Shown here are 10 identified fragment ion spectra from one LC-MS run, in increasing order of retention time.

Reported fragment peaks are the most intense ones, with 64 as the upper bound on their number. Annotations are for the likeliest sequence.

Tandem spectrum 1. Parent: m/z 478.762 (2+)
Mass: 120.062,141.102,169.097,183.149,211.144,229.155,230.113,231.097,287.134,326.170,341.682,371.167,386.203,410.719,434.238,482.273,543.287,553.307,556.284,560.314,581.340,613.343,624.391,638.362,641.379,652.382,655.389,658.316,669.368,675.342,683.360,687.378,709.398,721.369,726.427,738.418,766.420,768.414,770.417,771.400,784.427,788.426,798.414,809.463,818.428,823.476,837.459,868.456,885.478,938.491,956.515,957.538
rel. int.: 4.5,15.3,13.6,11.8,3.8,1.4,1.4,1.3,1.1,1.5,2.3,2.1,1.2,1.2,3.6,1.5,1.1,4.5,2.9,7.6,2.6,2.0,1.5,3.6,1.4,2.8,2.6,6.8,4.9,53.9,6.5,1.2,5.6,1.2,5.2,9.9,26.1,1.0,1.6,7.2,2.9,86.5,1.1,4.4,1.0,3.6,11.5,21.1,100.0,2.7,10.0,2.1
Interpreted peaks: 560.314 = y5, 675.342 = y6 +D, 788.426 = y7 +I, 885.478 = y8 +P, 169.097 = b2 +AP, 553.307 = b5 +IDR, 652.382 = b6 +V, 709.398 = b7 +G, 837.459 = b8 +Q, 230.113 = y2-H2O, 231.097 = y2-NH3, 287.134 = y3-H2O, 386.203 = y4-H2O, 543.287 = y5-NH3, 658.316 = y6-NH3, 770.417 = y7-H2O, 771.400 = y7-NH3, 868.456 = y8-NH3, 434.238 = y8-H2O 2+, 410.719 = b8-NH3 2+, 141.102 = a2, 809.463 = a8, 956.515 = precursor, 183.149 = internal-PI-CO, 211.144 = internal-PI, 326.170 = internal-PID, 482.273 = internal-PIDR, 581.340 = internal-PIDRV, 638.362 = internal-PIDRVG
Best candidate: APIDRVGQT (prob. 99%)
Monoisotopic mass: 955.5087 Da
Cleavages seen: 8 of 8
Measured neutral mass: 955.509 Da

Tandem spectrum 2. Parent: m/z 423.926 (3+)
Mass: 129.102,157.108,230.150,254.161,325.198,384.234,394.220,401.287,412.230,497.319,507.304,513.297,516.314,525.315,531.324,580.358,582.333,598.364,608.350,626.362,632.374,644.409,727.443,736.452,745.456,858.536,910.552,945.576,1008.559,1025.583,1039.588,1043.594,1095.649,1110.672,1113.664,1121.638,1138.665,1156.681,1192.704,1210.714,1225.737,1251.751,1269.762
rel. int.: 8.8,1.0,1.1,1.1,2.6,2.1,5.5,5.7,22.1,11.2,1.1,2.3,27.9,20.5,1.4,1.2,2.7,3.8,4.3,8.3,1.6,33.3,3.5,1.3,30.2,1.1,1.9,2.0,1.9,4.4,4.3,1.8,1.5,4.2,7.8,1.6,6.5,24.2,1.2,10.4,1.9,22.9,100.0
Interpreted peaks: 401.287 = y3 +RLL, 516.314 = y4 +D, 644.409 = y5 +K, 745.456 = y6 +T, 858.536 = y7 +L, 945.576 = y8 +S, 1113.664 = y10 +PA, 254.161 = b2 +RP, 325.198 = b3 +A, 412.230 = b4 +S, 525.315 = b5 +L, 626.362 = b6 +T, 1025.583 = b9 +KDR, 513.297 = b9 2+, 1138.665 = b10 +L, 727.443 = y6-H2O, 1095.649 = y10-H2O, 394.220 = b4-H2O, 507.304 = b5-H2O, 608.350 = b6-H2O, 736.452 = b7-H2O, 1008.559 = b9-NH3, 1121.638 = b10-NH3, 384.234 = a4, 497.319 = a5, 598.364 = a6, 1110.672 = a10, 1269.762 = precursor, 230.150 = internal-TK
Best candidate: RPASLTKDRLL (prob. 99%)
Monoisotopic mass: 1268.7565 Da
Cleavages seen: 10 of 10
Measured neutral mass: 1268.756 Da

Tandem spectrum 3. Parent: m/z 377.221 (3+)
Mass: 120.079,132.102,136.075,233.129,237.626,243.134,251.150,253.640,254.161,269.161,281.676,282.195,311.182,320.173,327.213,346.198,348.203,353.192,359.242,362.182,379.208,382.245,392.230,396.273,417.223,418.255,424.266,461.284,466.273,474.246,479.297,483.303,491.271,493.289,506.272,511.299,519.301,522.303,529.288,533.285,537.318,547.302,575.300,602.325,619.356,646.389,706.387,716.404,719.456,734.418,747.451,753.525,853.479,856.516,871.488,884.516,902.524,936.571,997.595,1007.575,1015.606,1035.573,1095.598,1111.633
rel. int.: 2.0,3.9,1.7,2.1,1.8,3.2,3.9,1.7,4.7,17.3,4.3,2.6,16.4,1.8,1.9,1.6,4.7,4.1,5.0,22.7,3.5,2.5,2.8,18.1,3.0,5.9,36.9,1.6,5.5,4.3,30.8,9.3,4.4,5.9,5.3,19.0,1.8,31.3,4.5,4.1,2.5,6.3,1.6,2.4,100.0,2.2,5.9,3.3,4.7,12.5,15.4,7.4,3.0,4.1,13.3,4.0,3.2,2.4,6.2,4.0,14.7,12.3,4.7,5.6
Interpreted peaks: 132.102 = y1 +L, 359.242 = y3 +RA, 522.303 = y4 +Y, 619.356 = y5 +P, 706.387 = y6 +S, 254.161 = b2 +RP, 311.182 = b3 +G, 424.266 = b4 +L, 511.299 = b5 +S, 602.325 = y5-NH3, 493.289 = b5-H2O, 491.271 = b9-NH3 2+, 396.273 = a4, 483.303 = a5, 320.173 = internal-YR, 417.223 = internal-PYR, 136.075 = Y immonium
Best candidate: RPGLSPYRAL (prob. 99%)
Monoisotopic mass: 1128.6404 Da
Cleavages seen: 7 of 9
Measured neutral mass: 1128.641 Da

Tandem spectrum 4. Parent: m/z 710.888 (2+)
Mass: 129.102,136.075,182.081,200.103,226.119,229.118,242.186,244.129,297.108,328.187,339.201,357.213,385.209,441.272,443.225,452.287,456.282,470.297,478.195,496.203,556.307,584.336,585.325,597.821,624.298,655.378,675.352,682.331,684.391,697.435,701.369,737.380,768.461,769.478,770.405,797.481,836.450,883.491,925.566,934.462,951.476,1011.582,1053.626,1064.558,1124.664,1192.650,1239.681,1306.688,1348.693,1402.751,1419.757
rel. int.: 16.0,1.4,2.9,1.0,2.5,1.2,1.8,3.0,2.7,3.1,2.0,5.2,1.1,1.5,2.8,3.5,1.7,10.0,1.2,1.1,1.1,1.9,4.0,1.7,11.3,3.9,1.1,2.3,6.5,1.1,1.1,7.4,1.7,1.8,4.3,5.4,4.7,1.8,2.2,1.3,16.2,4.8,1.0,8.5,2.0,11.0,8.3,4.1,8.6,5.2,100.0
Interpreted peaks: 182.081 = y1 +Y, 297.108 = y2 +D, 496.203 = y4 +QA, 624.298 = y5 +K, 737.380 = y6 +I, 836.450 = y7 +V, 951.476 = y8 +D, 1064.558 = y9 +I, 1192.650 = y10 +K, 229.118 = b2 +LD, 357.213 = b3 +K, 470.297 = b4 +I, 585.325 = b5 +D, 684.391 = b6 +V, 797.481 = b7 +I, 925.566 = b8 +K, 1053.626 = b9 +Q, 1124.664 = b10 +A, 1239.681 = b11 +D, 478.195 = y4-H2O, 339.201 = b3-H2O, 452.287 = b4-H2O, 769.478 = a7, 200.103 = internal-QA, 242.186 = internal-KI, 244.129 = internal-DK, 328.187 = internal-IDV, 441.272 = internal-IDVI, 443.225 = internal-KQAD, 456.282 = internal-KIDV, 136.075 = Y immonium
Best candidate: LDKIDVIKQADY (prob. 99%)
Monoisotopic mass: 1419.7609 Da
Cleavages seen: 10 of 11
Measured neutral mass: 1419.761 Da

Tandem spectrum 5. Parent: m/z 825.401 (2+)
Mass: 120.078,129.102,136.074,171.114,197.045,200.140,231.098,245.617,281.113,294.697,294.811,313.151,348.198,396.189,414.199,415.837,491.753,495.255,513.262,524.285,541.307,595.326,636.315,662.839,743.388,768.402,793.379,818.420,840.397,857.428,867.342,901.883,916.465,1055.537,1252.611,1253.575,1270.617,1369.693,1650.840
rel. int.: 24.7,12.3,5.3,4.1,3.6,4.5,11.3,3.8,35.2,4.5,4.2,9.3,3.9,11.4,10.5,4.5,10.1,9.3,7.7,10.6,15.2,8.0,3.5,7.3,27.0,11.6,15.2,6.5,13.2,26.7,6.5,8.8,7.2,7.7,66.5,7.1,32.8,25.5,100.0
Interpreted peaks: 281.113 = y2 +FD, 793.379 = y7, 200.140 = b2 +AK, 541.307 = b5 +NQV, 743.388 = b7 +AM, 857.428 = b8 +N, 1055.537 = b10 +PT, 1270.617 = b12 +NT, 1369.693 = b13 +V, 524.285 = b5-NH3, 595.326 = b6-NH3, 840.397 = b8-NH3, 1252.611 = b12-H2O, 1253.575 = b12-NH3, 171.114 = internal-VA, 313.151 = internal-NPT, 414.199 = internal-PTNT, 120.078 = F immonium
Best candidate: AKNQVAMNPTNTVFD (prob. 99%)
Monoisotopic mass: 1648.7879 Da
Cleavages seen: 7 of 14
Measured neutral mass: 1648.787 Da

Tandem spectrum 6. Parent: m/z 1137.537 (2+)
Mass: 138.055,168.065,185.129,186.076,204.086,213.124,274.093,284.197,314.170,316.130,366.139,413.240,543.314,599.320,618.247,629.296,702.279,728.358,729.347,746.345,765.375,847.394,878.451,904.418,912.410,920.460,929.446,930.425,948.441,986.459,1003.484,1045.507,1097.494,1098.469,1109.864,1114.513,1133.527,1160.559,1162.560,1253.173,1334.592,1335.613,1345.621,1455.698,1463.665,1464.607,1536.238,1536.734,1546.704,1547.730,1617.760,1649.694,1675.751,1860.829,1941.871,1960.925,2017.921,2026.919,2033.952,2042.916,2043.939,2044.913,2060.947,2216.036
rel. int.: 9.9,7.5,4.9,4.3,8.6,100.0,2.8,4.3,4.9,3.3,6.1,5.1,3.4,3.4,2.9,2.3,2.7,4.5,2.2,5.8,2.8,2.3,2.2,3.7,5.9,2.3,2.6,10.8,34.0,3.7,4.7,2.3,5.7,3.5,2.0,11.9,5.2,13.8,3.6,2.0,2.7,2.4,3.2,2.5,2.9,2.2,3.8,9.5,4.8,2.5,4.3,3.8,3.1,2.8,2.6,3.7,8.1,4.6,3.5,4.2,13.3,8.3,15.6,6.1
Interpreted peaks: 213.124 = y2 +PP, 314.170 = y3 +T, 543.314 = y5 +KT, 1160.559 = y10, 1345.621 = y12 +GQ, 1546.704 = y14 +SN, 1675.751 = y15 +E, 185.129 = b2 +IA, 284.197 = b3 +V, 413.240 = b4 +E, 599.320 = b5 +W, 728.358 = b6 +E, 929.446 = b8 +SN, 986.459 = b9 +G, 1114.513 = b10 +Q, 930.425 = b16 2+, 1960.925 = b17 +T, 1045.507 = y9-H2O, 912.410 = b8-NH3, 1097.494 = b10-NH3, 2043.939 = b18-H2O, 2044.913 = b18-NH3, 316.130 = internal-EW, 746.345 = internal-PENNYK
Best candidate: IAVEWESNGQPENNYKTTPP (prob. 99%)
Monoisotopic mass: 2273.0600 Da
Cleavages seen: 12 of 19
Measured neutral mass: 2273.059 Da

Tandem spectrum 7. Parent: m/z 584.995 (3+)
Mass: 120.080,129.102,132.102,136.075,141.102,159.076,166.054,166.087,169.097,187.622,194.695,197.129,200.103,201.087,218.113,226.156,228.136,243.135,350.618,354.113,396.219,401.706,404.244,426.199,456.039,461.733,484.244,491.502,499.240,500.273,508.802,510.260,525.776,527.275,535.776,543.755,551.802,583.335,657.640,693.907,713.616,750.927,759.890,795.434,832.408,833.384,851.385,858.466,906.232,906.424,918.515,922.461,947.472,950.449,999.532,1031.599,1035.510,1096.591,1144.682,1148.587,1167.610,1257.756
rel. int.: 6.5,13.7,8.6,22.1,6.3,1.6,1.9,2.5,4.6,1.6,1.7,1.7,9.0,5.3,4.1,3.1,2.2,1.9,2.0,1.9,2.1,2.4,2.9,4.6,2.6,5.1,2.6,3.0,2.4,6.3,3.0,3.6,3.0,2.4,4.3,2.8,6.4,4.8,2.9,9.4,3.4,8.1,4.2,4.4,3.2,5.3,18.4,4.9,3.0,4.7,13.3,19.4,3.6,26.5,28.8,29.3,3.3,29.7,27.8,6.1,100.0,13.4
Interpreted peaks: 226.156 = b2 +KP, 918.515 = b9, 1031.599 = b10 +I, 1144.682 = b11 +I, 1257.756 = b12 +L, 693.907 = b13 2+ +E, 750.927 = b14 2+ +N, 136.075 = Y immonium
Best candidate: KPGSGIIHQIILENYA (prob. 90%)
Monoisotopic mass: 1751.9570 Da
Cleavages seen: 7 of 15
Measured neutral mass: 1751.963 Da

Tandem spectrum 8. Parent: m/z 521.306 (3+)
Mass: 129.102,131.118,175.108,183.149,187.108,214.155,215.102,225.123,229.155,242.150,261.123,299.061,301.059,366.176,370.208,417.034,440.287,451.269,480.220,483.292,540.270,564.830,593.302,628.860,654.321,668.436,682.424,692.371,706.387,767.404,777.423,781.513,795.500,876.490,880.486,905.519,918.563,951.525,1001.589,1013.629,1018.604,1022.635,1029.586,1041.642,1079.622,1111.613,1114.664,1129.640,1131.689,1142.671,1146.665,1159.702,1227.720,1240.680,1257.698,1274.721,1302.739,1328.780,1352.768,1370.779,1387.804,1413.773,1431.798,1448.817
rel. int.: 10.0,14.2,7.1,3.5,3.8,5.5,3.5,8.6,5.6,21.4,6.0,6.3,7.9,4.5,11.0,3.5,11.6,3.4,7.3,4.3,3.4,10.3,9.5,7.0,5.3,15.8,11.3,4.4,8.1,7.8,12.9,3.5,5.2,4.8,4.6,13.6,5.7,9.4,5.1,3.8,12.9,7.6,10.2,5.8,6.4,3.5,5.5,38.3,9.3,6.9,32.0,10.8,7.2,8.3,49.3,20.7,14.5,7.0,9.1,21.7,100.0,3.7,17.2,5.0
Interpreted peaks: 175.108 = y2 +VG, 654.321 = y6, 767.404 = y7 +L, 880.486 = y8 +L, 951.525 = y9 +A, 1079.622 = y10 +K, 1448.817 = y13 +QQL, 242.150 = b2 +LQ, 370.208 = b3 +Q, 483.292 = b4 +L, 682.424 = b6 +KA, 795.500 = b7 +L, 1022.635 = b9 +LN, 1159.702 = b10 +H, 1387.804 = b12 +LD, 1431.798 = y13-NH3, 225.123 = b2-NH3, 1142.671 = b10-NH3, 1370.779 = b12-NH3, 214.155 = a2, 187.108 = internal-DV-CO, 215.102 = internal-DV, 366.176 = internal-HLD, 480.220 = internal-NHLD
Best candidate: LQQLKALLNHLDVG (prob. 99%)
Monoisotopic mass: 1560.8988 Da
Cleavages seen: 11 of 13
Measured neutral mass: 1560.896 Da

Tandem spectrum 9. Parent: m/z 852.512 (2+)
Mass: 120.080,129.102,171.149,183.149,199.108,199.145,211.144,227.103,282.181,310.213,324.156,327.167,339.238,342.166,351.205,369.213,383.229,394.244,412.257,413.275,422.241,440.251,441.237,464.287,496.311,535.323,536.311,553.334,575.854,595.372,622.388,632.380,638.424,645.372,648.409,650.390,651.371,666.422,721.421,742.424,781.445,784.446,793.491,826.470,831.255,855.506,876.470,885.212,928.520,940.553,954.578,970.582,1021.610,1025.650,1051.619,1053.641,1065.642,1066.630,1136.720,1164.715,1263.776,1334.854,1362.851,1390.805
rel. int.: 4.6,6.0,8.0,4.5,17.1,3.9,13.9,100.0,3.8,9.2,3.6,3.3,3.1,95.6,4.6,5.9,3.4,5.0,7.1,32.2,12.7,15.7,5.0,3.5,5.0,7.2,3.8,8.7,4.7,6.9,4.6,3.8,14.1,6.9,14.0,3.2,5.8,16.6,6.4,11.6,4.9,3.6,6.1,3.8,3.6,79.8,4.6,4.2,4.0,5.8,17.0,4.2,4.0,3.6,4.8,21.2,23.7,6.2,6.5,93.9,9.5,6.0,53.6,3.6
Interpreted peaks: 342.166 = y3 +PEP, 441.237 = y4 +V, 651.371 = y6 +PL, 199.145 = b2 +VV, 793.491 = b8, 940.553 = b9 +F, 1053.641 = b10 +L, 575.854 = b11 2+ +P, 1263.776 = b12 +L, 1362.851 = b13 +V, 227.103 = y2-H2O, 324.156 = y3-H2O, 536.311 = y5-H2O, 1390.805 = y13-H2O, 171.149 = a2, 1025.650 = a10, 1334.854 = a13, 310.213 = internal-VPL, 339.238 = internal-PLK, 120.080 = F immonium
Best candidate: VVPLKGQAFLPLVPEP (prob. 90%)
Monoisotopic mass: 1703.0022 Da
Cleavages seen: 7 of 15
Measured neutral mass: 1703.009 Da

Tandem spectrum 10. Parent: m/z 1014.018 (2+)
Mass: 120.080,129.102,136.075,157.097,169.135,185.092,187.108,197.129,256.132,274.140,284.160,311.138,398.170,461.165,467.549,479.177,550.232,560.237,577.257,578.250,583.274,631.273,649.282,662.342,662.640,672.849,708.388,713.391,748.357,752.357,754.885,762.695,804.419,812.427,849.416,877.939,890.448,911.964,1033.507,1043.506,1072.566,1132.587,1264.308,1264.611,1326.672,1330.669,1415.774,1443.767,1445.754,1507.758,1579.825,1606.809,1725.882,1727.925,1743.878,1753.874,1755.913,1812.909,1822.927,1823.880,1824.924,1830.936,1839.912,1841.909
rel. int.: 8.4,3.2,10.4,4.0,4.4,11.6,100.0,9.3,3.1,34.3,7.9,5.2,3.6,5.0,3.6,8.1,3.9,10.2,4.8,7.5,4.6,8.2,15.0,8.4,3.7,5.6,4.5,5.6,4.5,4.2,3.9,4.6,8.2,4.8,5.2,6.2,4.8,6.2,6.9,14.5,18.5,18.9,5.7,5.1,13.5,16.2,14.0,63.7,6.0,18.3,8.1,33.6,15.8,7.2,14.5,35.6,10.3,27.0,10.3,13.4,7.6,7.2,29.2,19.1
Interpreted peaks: 187.108 = y2 +PA, 274.140 = y3 +S, 1743.878 = y15, 197.129 = b2 +VP, 284.160 = b3 +S, 1132.587 = b10, 1330.669 = b12 +PT, 1443.767 = b13 +I, 1606.809 = b14 +Y, 1753.874 = b15 +F, 256.132 = y3-H2O, 1725.882 = y15-H2O, 1812.909 = y16-H2O, 713.391 = b13-H2O 2+, 1822.927 = b16-H2O, 1823.880 = b16-NH3, 911.964 = b16-H2O 2+, 169.135 = a2, 1415.774 = a13, 157.097 = internal-PS-CO, 185.092 = internal-PS, 311.138 = internal-YF, 398.170 = internal-YFS, 120.080 = F immonium, 136.075 = Y immonium
Best candidate: VPSPYEVRGFPTIYFSPA (prob. 90%)
Monoisotopic mass: 2026.0200 Da
Cleavages seen: 8 of 17
Measured neutral mass: 2026.021 Da

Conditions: Organism of origin: Homo sapiens. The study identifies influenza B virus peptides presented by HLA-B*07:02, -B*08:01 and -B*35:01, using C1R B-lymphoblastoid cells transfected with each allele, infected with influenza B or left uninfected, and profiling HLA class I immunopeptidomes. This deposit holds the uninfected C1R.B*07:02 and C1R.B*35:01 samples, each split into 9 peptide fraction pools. Peptides analyzed as is, no protease digest. Instrument: Q Exactive.